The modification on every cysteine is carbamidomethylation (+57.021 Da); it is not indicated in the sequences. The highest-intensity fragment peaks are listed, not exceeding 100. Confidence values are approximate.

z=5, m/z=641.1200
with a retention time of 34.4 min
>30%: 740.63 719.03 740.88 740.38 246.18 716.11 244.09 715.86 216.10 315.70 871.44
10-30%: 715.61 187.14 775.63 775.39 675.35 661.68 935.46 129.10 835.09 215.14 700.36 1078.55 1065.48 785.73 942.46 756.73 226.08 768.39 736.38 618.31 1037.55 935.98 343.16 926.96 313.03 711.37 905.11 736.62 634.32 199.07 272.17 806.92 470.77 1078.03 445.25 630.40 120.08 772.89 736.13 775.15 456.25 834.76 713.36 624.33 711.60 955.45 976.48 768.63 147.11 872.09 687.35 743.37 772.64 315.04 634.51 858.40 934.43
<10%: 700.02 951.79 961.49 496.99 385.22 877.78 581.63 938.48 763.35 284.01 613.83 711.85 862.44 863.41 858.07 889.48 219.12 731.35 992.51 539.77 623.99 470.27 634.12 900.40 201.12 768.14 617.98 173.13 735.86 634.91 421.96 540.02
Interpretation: NEVNDKFSIGDLQEEEKHKESDLRDVK
Confidence: very strong
Modifications: none | Molecular formula: C135H217N39O51 | Calculated mass: 3200.5586 Da | Mass error: +1.6 ppm | Protein match: MAP3K12-binding inhibitory protein 1 (MBIP, Q9NS73) | Protein's organism: Homo sapiens
Fragment annotation: 120.08 imm(F) | 129.10 y1-H2O+ | 147.11 y1+ | 216.10 a2+ | 226.08 b2-H2O+ | 244.09 b2+ | 246.18 y2+ | 315.70 y5++ | 343.16 b3+ | 385.22 DLR internal | 613.83 y10++ | 618.31 y26^5 | 623.99 y15+++ | 624.33 y15+++ iso1 | 630.40 y5+ | 661.68 y16+++ | 700.02 y17+++ | 700.36 y17+++ iso1 | 719.03 y18+++ | 756.73 y19+++ | 785.73 y20+++ | 806.92 y13++ | 834.76 y21+++ | 835.09 y21+++ iso1 | 858.07 b22+++ | 862.44 y14-H2O++ | 871.44 y14++ | 926.96 y15-NH3++ | 934.43 b8+ | 935.46 y15++ | 961.49 y8+ | 1078.03 y18++

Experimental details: Sample: Homo sapiens. Enzyme: trypsin. The fragments were produced by HCD.